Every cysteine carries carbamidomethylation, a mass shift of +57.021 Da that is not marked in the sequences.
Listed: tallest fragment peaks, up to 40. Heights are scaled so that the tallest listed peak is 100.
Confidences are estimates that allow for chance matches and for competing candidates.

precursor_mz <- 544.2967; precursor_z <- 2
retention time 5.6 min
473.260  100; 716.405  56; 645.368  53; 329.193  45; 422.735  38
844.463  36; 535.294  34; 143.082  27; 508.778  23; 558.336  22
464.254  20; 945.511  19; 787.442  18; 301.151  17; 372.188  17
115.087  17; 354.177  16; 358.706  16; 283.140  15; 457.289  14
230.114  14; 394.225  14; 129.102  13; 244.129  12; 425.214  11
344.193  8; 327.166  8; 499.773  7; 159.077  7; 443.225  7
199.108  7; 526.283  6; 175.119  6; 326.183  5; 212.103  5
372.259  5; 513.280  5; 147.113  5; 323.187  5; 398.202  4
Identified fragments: {"115.087": "a2", "143.082": "b2", "159.077": "int. TG", "175.119": "y1", "212.103": "int. ATG-H2O", "230.114": "int. ATG", "244.129": "b3", "283.140": "b4-H2O", "301.151": "b4", "323.187": "y6(2+)", "329.193": "y3", "344.193": "a5", "354.177": "b5-H2O", "358.706": "y7(2+)", "372.188": "b5", "394.225": "y8(2+)", "422.735": "y9(2+)", "425.214": "b6-H2O", "443.225": "b6", "457.289": "y4", "464.254": "y10-H2O(2+)", "473.260": "y10(2+)", "499.773": "y11-H2O(2+)", "508.778": "y11(2+)", "535.294": "p-H2O(2+)", "558.336": "y5", "645.368": "y6", "716.405": "y7", "787.442": "y8", "844.463": "y9", "945.511": "y10"}
First choice: AATGAASTKPGR
Confidence in the match: 0.99
Alternative assignments: none in contention
Modified residues: none
Formula: C44H78N16O16
Precursor mass error: +0.6 ppm
Backbone bonds with an ion: 10 of 11
Protein match: coproporphyrinogen oxidase (AXG93_1615s1590, A0A176VWI0)
Protein's organism: Marchantia polymorpha
Residues whose order the peaks leave open: P10-G11

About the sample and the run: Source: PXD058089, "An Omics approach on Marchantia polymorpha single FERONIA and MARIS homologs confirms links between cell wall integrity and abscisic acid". The sample material stems from Marchantia polymorpha. Proteolysis was carried out with trypsin. Instrument: Q Exactive Plus, HCD.